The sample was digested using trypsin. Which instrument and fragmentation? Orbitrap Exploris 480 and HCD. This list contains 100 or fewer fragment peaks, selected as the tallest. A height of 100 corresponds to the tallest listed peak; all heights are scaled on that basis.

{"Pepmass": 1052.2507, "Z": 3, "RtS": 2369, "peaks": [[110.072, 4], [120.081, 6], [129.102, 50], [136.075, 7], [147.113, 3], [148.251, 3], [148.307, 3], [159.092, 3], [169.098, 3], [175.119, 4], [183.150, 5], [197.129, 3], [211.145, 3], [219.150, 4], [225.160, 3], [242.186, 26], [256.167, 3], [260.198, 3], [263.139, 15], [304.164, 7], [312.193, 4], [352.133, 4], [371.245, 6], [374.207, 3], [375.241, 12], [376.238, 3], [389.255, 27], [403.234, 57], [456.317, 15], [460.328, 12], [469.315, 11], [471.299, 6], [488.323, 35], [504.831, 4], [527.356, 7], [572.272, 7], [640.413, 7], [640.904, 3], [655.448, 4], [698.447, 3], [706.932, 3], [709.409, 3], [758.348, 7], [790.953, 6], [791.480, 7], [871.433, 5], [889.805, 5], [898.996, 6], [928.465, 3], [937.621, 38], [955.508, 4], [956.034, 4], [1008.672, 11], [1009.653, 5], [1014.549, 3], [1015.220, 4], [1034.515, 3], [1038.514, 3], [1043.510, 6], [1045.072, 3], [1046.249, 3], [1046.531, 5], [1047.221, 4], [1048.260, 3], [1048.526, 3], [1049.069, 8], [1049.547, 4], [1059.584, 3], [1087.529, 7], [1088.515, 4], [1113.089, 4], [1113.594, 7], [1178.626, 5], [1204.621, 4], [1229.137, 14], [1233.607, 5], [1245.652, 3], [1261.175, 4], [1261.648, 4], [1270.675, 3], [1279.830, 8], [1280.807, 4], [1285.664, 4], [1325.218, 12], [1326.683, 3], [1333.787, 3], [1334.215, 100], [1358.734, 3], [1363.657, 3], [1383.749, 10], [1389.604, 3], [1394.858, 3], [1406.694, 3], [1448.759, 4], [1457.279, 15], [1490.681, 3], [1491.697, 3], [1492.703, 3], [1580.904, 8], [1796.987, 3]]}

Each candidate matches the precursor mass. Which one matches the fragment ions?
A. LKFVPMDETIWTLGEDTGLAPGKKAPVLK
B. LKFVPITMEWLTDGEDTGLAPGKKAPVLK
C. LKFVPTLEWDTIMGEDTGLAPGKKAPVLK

B: LKFVPITMEWLTDGEDTGLAPGKKAPVLK.

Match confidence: firm
Identified fragments: y(25)^2 1334.22, y(1)-18 129.10, y(9) 937.62, b(4) 488.32, b(3) 389.26, b(2) 242.19, y(27)^2 1457.28, y(4) 456.32, y(23)^2 1229.14, a(4) 460.33, y(25)-18^2 1325.22, internal KFV 375.24, y(9)^2 469.32, y(10) 1008.67, y(26)^2 1383.75, y(16) 1580.90, y(13) 1279.83, internal PITME 572.27, y(21)^2 M+1 1113.59, y(5) 527.36, y(13)^2 640.41, b(4)-17 471.30, y(18)^2 899.00, b(3)-18 371.25, y(16)^2 790.95, imm(F) 120.08, y(22)^2 1178.63, internal PI-28 183.15, y(27)-17^2 1448.76, internal PIT 312.19, y(6) 655.45, y(24)^2 1285.66, y(10)^2 504.83, y(21)^2 1113.09, y(2) 260.20, b(6) 698.45, b(10) 1245.65, b(11) 1358.73, b(9) 1059.58, internal PI 211.15, y(1) 147.11, y(18) 1796.99, internal VP 197.13, y(28)^3 1014.55, b(2)-17 225.16, prec-18^3 1046.25, imm(W) 159.09, internal AP 169.10, y(14) 1394.86
Likely co-fragmented peptide: MGYLFEEGTFSEIGMHVR, 2+, precursor 1051.99. Ions: y(1) 175.12, b(3) 352.13, y(8) 928.47, y(11) 1233.61, y(13) 1491.70